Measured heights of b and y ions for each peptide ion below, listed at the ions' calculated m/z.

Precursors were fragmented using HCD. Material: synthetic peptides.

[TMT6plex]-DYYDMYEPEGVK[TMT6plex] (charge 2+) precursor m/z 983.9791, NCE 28
345.20=280 [b1],376.28=440 [y1],
475.34=70 [y2],508.26=170 [b2],
532.37=380 [y3],661.41=30 [y4],
671.32=160 [b3],758.46=999 [y5],
786.35=729 [b4],887.50=200 [y6],
917.39=270 [b5],1050.57=170 [y7],
1080.45=200 [b6],1181.61=370 [y8],
1209.50=629 [b7],1296.63=100 [y9],
1306.55=20 [b8],1435.59=110 [b9],
1459.70=70 [y10],1492.61=50 [b10],
1591.68=60 [b11],1622.76=70 [y11]

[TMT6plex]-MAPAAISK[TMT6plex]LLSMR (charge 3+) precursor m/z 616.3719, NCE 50
175.12=639 [y1],306.16=90 [y2],
361.21=999 [b1],393.19=110 [y3],
432.25=799 [b2],506.28=100 [y4],
529.30=80 [b3],532.33=20 [y7++],
600.34=410 [b4],614.88=90 [b8++],
619.36=80 [y5],624.39=20 [y9++],
659.91=20 [y10++],671.37=290 [b5],
708.43=40 [y11++],784.46=50 [b6],
871.49=20 [b7],1063.65=50 [y7],
1176.73=20 [y8],1247.77=30 [y9],
1415.86=20 [y11]

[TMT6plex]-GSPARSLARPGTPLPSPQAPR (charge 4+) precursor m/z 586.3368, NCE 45
172.11=40 [y3++],175.12=679 [y1],
272.17=250 [y2],284.66=170 [y5++],
287.19=90 [b1],343.21=130 [y3],
349.71=130 [b5++],374.22=480 [b2],
375.89=50 [b9+++],376.71=20 [y7++],
393.23=70 [b6++],427.25=40 [b11+++],
449.77=90 [b7++],460.94=90 [b12+++],
471.28=140 [b3],485.29=160 [b8++],
493.29=50 [b13+++],530.98=200 [b14+++],
542.31=290 [b4],563.34=110 [b9++],
568.32=500 [y5],592.34=180 [b16+++],
640.38=40 [b11++],655.35=310 [y6],
667.38=60 [b18+++],722.90=40 [y14++],
739.43=80 [b13++],752.40=999 [y7],
779.45=40 [y15++],822.96=70 [y16++],
865.49=150 [y8],962.54=290 [y9],
1217.66=120 [y12]

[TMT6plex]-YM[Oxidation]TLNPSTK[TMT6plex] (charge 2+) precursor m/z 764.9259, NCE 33
376.28=280 [y1],393.23=350 [b1],
477.32=140 [y2],540.27=90 [b2],
564.36=60 [y3],641.32=90 [b3],
661.41=999 [y4],754.40=150 [b4],
775.45=420 [y5],868.44=300 [b5],
888.54=250 [y6],989.58=220 [y7],
1052.53=20 [b7],1136.62=60 [y8]

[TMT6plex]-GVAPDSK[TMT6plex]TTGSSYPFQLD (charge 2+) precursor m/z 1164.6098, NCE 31
134.04=30 [y1],287.19=60 [b1],
375.19=50 [y3],386.26=180 [b2],
457.30=330 [b3],554.35=10 [b4],
619.31=400 [y5],658.38=50 [b9++],
669.38=410 [b5],686.90=30 [b10++],
730.41=90 [b11++],756.41=30 [b6],
773.93=200 [b12++],782.37=80 [y6],
855.46=809 [b13++],869.40=10 [y7],
903.99=90 [b14++],936.46=30 [y15++],
977.52=370 [b15++],1041.55=999 [b16++],
1098.09=539 [b17++],1113.67=60 [b7],
1214.71=30 [b8],1315.76=30 [b9],
1372.78=30 [b10],1459.82=40 [b11],
1546.85=60 [b12],1659.84=100 [y13],
1709.91=180 [b13],1871.92=40 [y15],
1942.96=20 [y16]

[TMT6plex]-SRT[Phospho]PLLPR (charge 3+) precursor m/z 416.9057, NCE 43
175.12=899 [y1],193.13=20 [y3++],
237.16=999 [b2++],272.17=989 [y2],
298.20=50 [y5++],317.20=280 [b1],
327.66=110 [b3++],385.26=480 [y3],
473.30=20 [b2],498.34=450 [y4],
595.39=829 [y5]

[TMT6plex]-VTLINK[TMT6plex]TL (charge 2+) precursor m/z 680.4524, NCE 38
132.10=20 [y1],329.24=999 [b1],
430.29=699 [b2],543.37=819 [b3],
564.38=490 [b6++],590.41=290 [y3],
614.91=430 [b7++],656.45=579 [b4],
704.45=689 [y4],770.50=230 [b5],
817.53=470 [y5],930.62=280 [y6],
1031.67=759 [y7]

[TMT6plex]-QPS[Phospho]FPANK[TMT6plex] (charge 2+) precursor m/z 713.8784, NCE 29
329.71=20 [y4++],358.23=999 [b1],
376.28=100 [y1],455.28=20 [b2],
490.32=40 [y2],535.27=20 [y7++],
561.36=20 [y3],622.28=10 [b3],
658.41=270 [y4],769.35=20 [b4],
805.48=160 [y5],1051.48=10 [b7],
1069.53=70 [y7]